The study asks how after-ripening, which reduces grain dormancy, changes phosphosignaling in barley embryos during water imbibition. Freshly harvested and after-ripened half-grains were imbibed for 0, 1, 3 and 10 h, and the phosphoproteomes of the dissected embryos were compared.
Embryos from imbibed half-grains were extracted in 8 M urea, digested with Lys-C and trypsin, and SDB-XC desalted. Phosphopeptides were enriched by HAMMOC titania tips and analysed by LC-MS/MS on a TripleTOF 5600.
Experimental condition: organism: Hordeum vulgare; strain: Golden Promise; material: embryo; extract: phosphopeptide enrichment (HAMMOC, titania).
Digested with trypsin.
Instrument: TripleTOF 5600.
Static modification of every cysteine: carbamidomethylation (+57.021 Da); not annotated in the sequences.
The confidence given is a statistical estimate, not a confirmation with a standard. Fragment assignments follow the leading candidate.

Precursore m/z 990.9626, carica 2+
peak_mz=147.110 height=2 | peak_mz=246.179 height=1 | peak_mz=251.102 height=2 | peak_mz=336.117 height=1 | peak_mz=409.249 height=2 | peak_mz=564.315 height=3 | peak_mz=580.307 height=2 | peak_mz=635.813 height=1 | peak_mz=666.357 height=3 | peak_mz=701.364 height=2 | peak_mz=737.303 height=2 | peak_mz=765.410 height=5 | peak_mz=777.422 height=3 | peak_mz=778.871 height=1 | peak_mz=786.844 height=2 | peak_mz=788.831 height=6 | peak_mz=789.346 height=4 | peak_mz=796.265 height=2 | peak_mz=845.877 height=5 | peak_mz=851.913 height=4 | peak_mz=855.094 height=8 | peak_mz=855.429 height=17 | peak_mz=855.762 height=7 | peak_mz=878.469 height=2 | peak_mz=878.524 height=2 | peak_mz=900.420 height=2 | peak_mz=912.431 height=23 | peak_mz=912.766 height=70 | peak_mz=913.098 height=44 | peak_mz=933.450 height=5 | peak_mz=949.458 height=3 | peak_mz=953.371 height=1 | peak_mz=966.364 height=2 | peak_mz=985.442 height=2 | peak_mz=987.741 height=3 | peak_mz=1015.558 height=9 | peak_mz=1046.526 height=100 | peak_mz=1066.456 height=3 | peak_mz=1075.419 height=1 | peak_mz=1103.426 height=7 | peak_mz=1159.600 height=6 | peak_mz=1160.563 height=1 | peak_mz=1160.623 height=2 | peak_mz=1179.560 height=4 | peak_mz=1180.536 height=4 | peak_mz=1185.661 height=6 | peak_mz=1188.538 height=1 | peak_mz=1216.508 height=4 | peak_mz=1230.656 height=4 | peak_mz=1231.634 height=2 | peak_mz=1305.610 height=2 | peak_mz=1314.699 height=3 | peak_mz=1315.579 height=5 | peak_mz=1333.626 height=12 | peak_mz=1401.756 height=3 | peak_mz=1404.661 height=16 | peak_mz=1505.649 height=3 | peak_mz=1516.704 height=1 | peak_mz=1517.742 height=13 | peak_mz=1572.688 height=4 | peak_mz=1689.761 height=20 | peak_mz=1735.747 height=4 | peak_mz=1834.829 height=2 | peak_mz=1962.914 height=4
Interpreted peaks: 1015.558 = y(8) | 1103.426 = b(10) | 1185.661 = y(10) | 765.410 = y(6) | 933.450 = y(16)^2 | 1315.579 = b(12) | 1572.688 = b(14) | 1216.508 = b(11) | 851.913 = y(15)^2 | 1735.747 = b(15) | 1401.756 = y(12) | 666.357 = y(5) | 1314.699 = y(11) | 1834.829 = b(16) | 966.364 = b(9) | 796.265 = b(7) | 251.102 = a(2) | 409.249 = y(3) | 701.364 = y(12)^2 | 147.110 = y(1) | 786.844 = b(14)^2 | 246.179 = y(2) | 336.117 = b(3)
Rank 1: DYGEDSEGLHIVQEYVK
Reliability: very strong
Mass error: -0.3 ppm | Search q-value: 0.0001 | Neutral mass: 1979.911 Da